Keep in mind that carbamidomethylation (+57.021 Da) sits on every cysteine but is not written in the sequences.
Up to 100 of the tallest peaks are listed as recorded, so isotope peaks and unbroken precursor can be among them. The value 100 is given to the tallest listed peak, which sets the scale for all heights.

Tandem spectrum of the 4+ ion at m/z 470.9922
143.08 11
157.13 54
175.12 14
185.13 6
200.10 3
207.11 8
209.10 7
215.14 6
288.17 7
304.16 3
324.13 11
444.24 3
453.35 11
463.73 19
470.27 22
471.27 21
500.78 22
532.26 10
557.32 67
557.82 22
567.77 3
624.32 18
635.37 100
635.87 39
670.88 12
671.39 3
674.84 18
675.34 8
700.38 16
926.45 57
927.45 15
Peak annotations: 175.12 = y1; 926.45 = y8; 463.73 = y8++; 532.26 = y9++; 567.77 = y10++; 624.32 = y11++; 674.84 = y12++; 185.13 = b2; 157.13 = a2; 209.10 = internal-AH; 215.14 = internal-TL; 675.34 = y12++ isotope; 927.45 = y8 isotope
Possible identities:
#1 AINSFTLAHPEAHVSMR, probability 90%
Molecular formula: C82H129N25O24S
Monoisotopic mass: 1879.9363 Da
Error: +1.8 ppm
Intensity explained: 38%
Bond coverage: 7 of 16
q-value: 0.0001
Protein's organism: Pseudomonas putida
Measured neutral mass: 1879.940 Da
Residues whose order the peaks leave open: A1-I2, N3-F5, P10-M16

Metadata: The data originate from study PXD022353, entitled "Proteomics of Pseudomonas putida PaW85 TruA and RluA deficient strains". The sample analysed here came from Pseudomonas putida KT2440. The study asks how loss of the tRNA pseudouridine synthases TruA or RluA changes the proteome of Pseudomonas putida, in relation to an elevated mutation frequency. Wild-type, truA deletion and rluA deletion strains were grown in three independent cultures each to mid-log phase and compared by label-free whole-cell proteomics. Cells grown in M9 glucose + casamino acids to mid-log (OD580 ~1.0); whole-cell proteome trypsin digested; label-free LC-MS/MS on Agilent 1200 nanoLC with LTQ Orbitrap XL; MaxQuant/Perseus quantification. Sample details: strain: PaW85 (KT2440 isogenic); material: whole cells; genotype: truA deletion; medium: M9 glucose + casamino acids; time: mid-log phase. The protease used was trypsin. For these measurements the instrument was LTQ Orbitrap XL.